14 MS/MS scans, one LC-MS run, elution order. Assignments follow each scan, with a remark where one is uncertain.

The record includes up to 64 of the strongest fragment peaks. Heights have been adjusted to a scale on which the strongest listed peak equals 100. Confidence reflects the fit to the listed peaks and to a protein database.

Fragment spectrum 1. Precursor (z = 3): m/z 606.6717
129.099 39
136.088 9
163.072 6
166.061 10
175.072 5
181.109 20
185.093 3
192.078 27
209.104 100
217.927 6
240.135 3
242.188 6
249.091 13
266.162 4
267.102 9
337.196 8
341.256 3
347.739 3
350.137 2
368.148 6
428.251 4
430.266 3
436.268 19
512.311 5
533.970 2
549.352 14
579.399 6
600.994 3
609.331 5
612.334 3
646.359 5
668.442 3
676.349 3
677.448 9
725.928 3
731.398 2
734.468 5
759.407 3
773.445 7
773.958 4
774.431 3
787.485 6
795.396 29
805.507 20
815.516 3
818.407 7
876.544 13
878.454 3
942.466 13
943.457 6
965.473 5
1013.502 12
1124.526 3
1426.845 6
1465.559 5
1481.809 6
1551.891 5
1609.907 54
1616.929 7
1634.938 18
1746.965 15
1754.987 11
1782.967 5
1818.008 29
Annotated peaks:
| m/z | ion |
|---|---|
| 267.102 | y2 +M(+15.99)T |
| 368.148 | y3 +T |
| 609.331 | y5 +KI |
| 795.396 | y7 +GE |
| 942.466 | y8 +F |
| 1013.502 | y9 +A |
| 1481.809 | y13 |
| 1609.907 | y14 +K |
| 1746.965 | y15 +H |
| 209.104 | b2 +AH |
| 337.196 | b3 +K |
| 436.268 | b4 +V |
| 549.352 | b5 +L |
| 677.448 | b6 +K |
| 805.507 | b7 +Q |
| 876.544 | b8 +A |
| 512.311 | b9++ +F |
| 725.928 | b13++ |
| 249.091 | y2-H2O |
| 350.137 | y3-H2O |
| 731.398 | y7-CH4SO |
| 1124.526 | y10-NH3 |
| 430.266 | b8-NH3++ |
| 1634.938 | b15-CH4SO |
| 181.109 | a2 |
| 600.994 | prec-NH3+++ |
| 1818.008 | prec |
| 242.188 | internal-LK |
| 266.162 | internal-HK |
| 341.256 | internal-KVL |
| 428.251 | internal-GEKI |
First choice: AHKVLKQAFGEKITM(+15.99)T
Match confidence: almost certain, 99%
Precursor error: +3.5 ppm
Order not shown by the fragments: G10-E11, K12-I13, M15-T16

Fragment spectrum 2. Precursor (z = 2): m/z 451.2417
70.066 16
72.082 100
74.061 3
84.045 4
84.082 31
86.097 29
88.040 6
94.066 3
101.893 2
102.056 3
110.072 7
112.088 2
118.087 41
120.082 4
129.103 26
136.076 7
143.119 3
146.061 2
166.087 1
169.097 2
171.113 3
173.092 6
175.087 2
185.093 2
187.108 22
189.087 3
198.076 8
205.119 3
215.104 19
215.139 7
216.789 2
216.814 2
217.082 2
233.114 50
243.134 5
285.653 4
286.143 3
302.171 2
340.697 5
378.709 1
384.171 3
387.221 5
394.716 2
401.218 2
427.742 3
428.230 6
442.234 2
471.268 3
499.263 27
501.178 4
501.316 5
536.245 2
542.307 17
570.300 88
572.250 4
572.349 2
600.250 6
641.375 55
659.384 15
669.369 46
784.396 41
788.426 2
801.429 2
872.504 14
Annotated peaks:
| m/z | ion |
|---|---|
| 118.087 | y1 +V |
| 233.114 | y2 +D |
| 428.230 | b4 |
| 499.263 | b5 +A |
| 570.300 | b6 +A |
| 285.653 | b6++ |
| 669.369 | b7 +V |
| 784.396 | b8 +D |
| 215.104 | y2-H2O |
| 471.268 | a5 |
| 542.307 | a6 |
| 641.375 | a7 |
| 442.234 | prec-H2O++ |
| 143.119 | internal-AV-CO |
| 171.113 | internal-AV |
| 286.143 | internal-AVD |
| 72.082 | imm. V |
| 84.045 | imm. E-H2O |
| 88.040 | imm. D |
| 102.056 | imm. E |
| 112.088 | imm. R-NH3 |
First choice: REAAAAVDV
Match confidence: highly likely, 90%
Precursor error: +2.6 ppm
Order not shown by the fragments: R1-A4

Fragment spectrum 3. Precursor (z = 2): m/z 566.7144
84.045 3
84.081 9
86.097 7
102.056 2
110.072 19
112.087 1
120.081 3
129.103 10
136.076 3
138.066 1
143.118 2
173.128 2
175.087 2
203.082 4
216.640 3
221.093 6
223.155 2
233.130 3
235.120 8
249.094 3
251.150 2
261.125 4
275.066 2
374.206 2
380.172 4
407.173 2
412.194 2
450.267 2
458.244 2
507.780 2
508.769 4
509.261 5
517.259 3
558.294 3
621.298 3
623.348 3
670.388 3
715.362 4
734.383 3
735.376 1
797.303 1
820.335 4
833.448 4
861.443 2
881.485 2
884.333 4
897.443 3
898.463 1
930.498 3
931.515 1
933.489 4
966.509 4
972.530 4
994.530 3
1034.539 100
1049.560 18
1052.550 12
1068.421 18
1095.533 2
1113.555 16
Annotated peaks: nothing assigned
First choice: not identified

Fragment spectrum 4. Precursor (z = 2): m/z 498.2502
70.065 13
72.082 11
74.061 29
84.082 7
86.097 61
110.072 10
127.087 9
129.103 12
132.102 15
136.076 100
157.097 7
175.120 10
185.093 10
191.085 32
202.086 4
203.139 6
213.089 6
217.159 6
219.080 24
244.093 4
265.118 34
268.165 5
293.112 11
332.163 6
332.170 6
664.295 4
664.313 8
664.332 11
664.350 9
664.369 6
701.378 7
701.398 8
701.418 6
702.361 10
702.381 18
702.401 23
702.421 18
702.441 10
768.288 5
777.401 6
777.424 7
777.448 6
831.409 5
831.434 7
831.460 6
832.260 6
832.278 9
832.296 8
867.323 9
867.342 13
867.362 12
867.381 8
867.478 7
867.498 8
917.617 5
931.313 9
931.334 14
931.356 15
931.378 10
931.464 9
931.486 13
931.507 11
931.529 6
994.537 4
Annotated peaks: nothing assigned
First choice: unassigned

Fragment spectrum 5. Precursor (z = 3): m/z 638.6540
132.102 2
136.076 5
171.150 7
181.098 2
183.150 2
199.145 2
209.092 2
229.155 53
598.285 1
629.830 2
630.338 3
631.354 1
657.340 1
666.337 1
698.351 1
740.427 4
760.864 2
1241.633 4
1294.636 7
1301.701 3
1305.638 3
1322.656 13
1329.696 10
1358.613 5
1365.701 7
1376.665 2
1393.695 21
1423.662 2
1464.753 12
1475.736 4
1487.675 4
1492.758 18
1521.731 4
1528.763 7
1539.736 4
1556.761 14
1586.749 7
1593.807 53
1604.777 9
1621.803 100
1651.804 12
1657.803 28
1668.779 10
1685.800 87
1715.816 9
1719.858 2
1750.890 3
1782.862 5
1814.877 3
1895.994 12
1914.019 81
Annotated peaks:
| m/z | ion |
|---|---|
| 132.102 | y1 +L |
| 229.155 | y2 +P |
| 1715.816 | y13 |
| 1814.877 | y14 +V |
| 199.145 | b2 +VV |
| 631.354 | b5 +EFR |
| 1322.656 | b10 |
| 1393.695 | b11 +A |
| 1556.761 | b12 +Y |
| 1685.800 | b13 +E |
| 1782.862 | b14 +P |
| 1651.804 | y13-CH4SO |
| 1750.890 | y14-CH4SO |
| 1305.638 | b10-NH3 |
| 1329.696 | b11-CH4SO |
| 1376.665 | b11-NH3 |
| 1492.758 | b12-CH4SO |
| 1539.736 | b12-NH3 |
| 1621.803 | b13-CH4SO |
| 1668.779 | b13-NH3 |
| 171.150 | a2 |
| 1365.701 | a11 |
| 1528.763 | a12 |
| 1657.803 | a13 |
| 136.076 | imm. Y |
First choice: VVEFRHM(+15.99)RNHAYEPL
Match confidence: almost certain, 99%
Precursor error: +1.8 ppm
Order not shown by the fragments: E3-R5, H6-H10

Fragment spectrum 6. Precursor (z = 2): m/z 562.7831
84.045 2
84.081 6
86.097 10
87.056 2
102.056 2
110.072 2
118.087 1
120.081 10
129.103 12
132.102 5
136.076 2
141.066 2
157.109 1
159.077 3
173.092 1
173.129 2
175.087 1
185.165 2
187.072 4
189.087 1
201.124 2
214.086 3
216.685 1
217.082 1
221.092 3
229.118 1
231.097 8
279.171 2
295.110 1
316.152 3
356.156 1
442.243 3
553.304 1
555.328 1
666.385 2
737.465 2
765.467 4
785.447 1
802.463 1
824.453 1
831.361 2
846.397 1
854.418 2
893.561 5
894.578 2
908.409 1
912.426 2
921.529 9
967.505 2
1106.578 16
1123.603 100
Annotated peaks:
| m/z | ion |
|---|---|
| 132.102 | y1 +I |
| 279.171 | y2 +F |
| 666.385 | y6 |
| 824.453 | y8 +GT |
| 187.072 | b2 +GE |
| 846.397 | b9 |
| 159.077 | a2 |
| 84.045 | imm. E-H2O |
| 84.081 | imm. K-NH3 |
| 86.097 | imm. L/I |
| 87.056 | imm. N |
| 102.056 | imm. E |
| 120.081 | imm. F |
First choice: GENGTGKTTFI
Match confidence: more likely than not, 80%

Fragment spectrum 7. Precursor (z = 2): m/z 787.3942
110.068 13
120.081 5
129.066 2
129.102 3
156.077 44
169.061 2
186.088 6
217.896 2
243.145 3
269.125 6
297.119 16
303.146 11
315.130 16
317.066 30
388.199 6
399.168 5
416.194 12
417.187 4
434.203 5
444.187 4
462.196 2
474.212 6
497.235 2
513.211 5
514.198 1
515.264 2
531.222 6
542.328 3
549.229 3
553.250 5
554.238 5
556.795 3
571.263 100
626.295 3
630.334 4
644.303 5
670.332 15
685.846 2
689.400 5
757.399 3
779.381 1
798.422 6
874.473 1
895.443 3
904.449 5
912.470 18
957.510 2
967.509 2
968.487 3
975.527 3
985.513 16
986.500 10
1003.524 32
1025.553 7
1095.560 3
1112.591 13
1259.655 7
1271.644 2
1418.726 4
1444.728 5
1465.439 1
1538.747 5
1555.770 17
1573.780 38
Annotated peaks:
| m/z | ion |
|---|---|
| 156.077 | y1 +H |
| 303.146 | y2 +F |
| 417.187 | y3 +N |
| 474.212 | y4 +G |
| 571.263 | y5 +P |
| 670.332 | y6 +V |
| 798.422 | y7 +K |
| 912.470 | y8 +N |
| 1025.553 | y9 +I |
| 1112.591 | y10 +S |
| 556.795 | y10++ |
| 1259.655 | y11 +F |
| 630.334 | y11++ |
| 1444.728 | y13 +GQ |
| 315.130 | b3 +EGQ |
| 462.196 | b4 +F |
| 549.229 | b5 +S |
| 904.449 | b8 +INK |
| 1003.524 | b9 +V |
| 1271.644 | b12 +PGN |
| 1418.726 | b13 +F |
| 554.238 | y5-NH3 |
| 895.443 | y8-NH3 |
| 1095.560 | y10-NH3 |
| 685.846 | y12-NH3++ |
| 169.061 | b2-H2O |
| 297.119 | b3-H2O |
| 444.187 | b4-H2O |
| 531.222 | b5-H2O |
| 644.303 | b6-H2O |
| 985.513 | b9-H2O |
| 986.500 | b9-NH3 |
| 434.203 | a4 |
| 975.527 | a9 |
| 1573.780 | prec |
| 186.088 | internal-GQ |
| 243.145 | internal-NK |
| 269.125 | internal-PGN |
| 416.194 | internal-PGNF |
| 120.081 | imm. F |
First choice: EGQFSINKVPGNFH
Match confidence: almost certain, 99%
Precursor error: +3.4 ppm
Order not shown by the fragments: G2-Q3

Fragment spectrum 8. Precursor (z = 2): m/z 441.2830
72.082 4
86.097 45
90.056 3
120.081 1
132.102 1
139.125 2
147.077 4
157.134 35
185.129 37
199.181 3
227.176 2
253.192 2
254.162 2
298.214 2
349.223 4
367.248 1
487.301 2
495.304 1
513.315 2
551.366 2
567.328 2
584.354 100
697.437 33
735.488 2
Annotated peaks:
| m/z | ion |
|---|---|
| 90.056 | y1 +A |
| 147.077 | y2 +G |
| 513.315 | y5 +PLR |
| 584.354 | y6 +A |
| 697.437 | y7 +L |
| 349.223 | y7++ |
| 185.129 | b2 +AL |
| 298.214 | b3 +L |
| 735.488 | b7 |
| 567.328 | y6-NH3 |
| 157.134 | a2 |
| 199.181 | internal-LL-CO |
| 227.176 | internal-LL |
| 367.248 | internal-PLR |
| 86.097 | imm. L/I |
First choice: ALLAPLRGA
Match confidence: more likely than not, 80%
Lower-ranked matches: LALALRPGA - less likely, 10%

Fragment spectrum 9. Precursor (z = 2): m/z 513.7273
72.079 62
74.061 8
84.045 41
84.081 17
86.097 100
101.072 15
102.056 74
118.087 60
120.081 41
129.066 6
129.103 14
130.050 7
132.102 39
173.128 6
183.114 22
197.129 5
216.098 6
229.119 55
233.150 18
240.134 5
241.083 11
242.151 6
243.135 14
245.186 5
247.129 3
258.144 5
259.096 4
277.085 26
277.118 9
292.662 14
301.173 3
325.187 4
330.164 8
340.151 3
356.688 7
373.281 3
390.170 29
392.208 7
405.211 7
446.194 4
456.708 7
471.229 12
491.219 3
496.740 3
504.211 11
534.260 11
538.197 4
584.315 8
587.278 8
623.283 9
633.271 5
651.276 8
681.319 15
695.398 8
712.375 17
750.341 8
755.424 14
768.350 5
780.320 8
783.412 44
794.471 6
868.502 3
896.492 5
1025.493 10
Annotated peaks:
| m/z | ion |
|---|---|
| 118.087 | y1 +V |
| 247.129 | y2 +E |
| 277.085 | b2 +M(+15.99)E |
| 390.170 | b3 +I |
| 504.211 | b5 +GG |
| 651.276 | b6 +F |
| 780.320 | b7 +E |
| 229.119 | y2-H2O |
| 587.278 | b6-CH4SO |
| 633.271 | b6-H2O |
| 623.283 | a6 |
| 243.135 | internal-EI |
| 277.118 | internal-FE |
| 72.079 | imm. V |
| 84.045 | imm. E-H2O |
| 86.097 | imm. L/I |
| 102.056 | imm. E |
| 120.081 | imm. F |
First choice: M(+15.99)EIGGFEEV
Match confidence: highly likely, 90%
Precursor error: +2.4 ppm
Order not shown by the fragments: M1-E2

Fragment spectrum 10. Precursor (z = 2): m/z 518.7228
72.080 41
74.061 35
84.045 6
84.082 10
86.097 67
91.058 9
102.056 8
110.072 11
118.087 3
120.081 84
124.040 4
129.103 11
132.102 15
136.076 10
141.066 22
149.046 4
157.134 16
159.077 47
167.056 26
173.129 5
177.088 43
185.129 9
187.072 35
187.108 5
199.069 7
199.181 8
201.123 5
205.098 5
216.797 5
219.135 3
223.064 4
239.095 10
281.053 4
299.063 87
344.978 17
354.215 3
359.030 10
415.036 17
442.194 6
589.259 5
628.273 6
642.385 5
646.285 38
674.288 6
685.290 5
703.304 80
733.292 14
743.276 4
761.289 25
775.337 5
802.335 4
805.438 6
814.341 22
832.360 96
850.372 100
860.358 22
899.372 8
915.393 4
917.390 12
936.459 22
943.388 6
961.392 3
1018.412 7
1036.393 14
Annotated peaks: nothing assigned
First choice: unidentified

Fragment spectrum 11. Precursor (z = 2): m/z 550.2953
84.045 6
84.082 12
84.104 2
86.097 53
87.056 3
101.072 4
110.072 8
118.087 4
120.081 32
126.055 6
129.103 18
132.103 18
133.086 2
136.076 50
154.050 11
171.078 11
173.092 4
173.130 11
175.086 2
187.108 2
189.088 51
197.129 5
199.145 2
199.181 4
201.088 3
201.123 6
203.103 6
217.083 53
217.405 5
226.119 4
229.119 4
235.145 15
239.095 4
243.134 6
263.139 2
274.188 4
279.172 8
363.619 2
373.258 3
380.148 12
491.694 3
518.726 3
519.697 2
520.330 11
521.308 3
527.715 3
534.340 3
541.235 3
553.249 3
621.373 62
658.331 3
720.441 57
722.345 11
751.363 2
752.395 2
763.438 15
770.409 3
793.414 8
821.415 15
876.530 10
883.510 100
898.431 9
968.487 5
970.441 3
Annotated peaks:
| m/z | ion |
|---|---|
| 132.103 | y1 +L |
| 279.172 | y2 +F |
| 720.441 | y6 |
| 883.510 | y7 +Y |
| 217.083 | b2 +SE |
| 380.148 | b3 +Y |
| 821.415 | b7 |
| 968.487 | b8 +F |
| 189.088 | a2 |
| 84.045 | imm. E-H2O |
| 86.097 | imm. L/I |
| 120.081 | imm. F |
| 136.076 | imm. Y |
First choice: SEYTRALFL
Match confidence: about even, 60%

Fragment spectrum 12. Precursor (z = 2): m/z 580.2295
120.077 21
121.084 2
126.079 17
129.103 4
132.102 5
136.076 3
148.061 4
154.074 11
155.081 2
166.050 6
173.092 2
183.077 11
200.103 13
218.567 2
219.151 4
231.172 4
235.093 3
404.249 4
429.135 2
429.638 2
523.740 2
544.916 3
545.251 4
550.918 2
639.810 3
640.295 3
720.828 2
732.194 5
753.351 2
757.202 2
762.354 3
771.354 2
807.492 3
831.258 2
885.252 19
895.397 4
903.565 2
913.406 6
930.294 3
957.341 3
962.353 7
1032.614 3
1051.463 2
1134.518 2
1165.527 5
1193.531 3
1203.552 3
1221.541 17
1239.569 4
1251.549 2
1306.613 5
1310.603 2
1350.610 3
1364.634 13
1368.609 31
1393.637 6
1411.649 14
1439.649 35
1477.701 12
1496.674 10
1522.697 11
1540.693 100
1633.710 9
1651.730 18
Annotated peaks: nothing assigned
First choice: no peptide assigned

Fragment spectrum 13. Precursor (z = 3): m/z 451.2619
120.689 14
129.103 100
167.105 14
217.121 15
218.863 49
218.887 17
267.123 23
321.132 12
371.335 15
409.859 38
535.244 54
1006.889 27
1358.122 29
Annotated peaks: nothing assigned
First choice: unknown

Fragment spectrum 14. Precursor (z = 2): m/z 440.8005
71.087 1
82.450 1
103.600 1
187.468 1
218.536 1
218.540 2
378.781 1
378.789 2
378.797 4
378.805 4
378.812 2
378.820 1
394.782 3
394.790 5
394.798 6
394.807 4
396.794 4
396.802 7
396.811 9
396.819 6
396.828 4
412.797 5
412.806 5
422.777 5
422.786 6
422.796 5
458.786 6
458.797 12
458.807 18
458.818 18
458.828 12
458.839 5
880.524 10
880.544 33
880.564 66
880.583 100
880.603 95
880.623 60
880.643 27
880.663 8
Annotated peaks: nothing assigned
First choice: no reliable match

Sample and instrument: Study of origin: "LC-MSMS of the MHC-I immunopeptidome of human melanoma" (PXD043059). The sample analysed here came from Homo sapiens. Take into account that no protease digestion was applied to these peptides. For these measurements the instrument was orbitrap.